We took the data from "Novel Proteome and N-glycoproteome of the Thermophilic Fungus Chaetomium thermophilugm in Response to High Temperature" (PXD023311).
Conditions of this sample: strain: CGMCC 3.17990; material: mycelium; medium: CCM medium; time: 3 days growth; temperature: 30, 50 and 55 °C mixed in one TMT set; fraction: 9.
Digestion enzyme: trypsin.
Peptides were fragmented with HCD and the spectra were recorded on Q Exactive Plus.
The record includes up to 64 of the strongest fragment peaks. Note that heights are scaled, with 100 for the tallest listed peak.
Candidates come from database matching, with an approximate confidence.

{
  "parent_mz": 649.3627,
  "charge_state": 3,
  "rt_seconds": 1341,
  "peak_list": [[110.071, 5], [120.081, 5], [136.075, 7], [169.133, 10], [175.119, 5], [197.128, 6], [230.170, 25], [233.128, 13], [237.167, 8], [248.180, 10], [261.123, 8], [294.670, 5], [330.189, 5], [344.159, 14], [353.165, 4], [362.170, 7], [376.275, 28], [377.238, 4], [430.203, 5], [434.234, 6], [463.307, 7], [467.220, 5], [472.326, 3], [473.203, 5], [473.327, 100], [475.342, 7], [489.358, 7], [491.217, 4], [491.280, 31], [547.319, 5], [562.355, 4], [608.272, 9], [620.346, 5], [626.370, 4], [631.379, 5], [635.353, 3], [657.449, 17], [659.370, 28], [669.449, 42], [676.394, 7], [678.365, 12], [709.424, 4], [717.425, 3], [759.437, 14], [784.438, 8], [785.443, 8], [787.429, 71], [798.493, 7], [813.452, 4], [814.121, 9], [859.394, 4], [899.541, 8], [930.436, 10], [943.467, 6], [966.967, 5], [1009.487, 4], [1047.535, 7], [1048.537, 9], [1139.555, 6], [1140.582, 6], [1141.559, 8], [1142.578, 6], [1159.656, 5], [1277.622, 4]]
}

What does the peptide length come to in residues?
It has 13 residues.

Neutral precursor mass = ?
(m/z − 1.00728) × 3 = 1945.066 Da.

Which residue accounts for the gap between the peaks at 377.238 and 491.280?
Measured gap 114.042 versus residue mass 114.043: a match to asparagine (N).

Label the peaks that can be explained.
376.275: y1; 473.327: y2; 237.167: y2 2+; 669.449: y4; 798.493: y5; 899.541: y6; 1159.656: y8; 377.238: b1; 491.280: b2; 659.370: b4; 787.429: b5; 1047.535: b7; 635.353: y9-H2O 2+; 631.379: a4; 759.437: a5; 169.133: int(PV-CO); 197.128: int(PV); 233.128: int(PY-CO); 261.123: int(PY); 344.159: int(PYT-H2O); 362.170: int(PYT); 120.081: F immonium; 136.075: Y immonium; 230.170: intact tag; 1048.537: b7 isotope

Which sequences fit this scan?
(tmt)-FNPAQPYTEPVPK(tmt) (very strong)

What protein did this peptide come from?
Ribosome assembly protein 1 (CTHT_0026940, G0S6U8, Chaetomium thermophilum), residues 536 to 548.

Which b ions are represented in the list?
b1, b2, b4, b5 and b7.

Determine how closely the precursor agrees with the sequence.
We calculate m/z 649.3644, so the error is -2.7 ppm.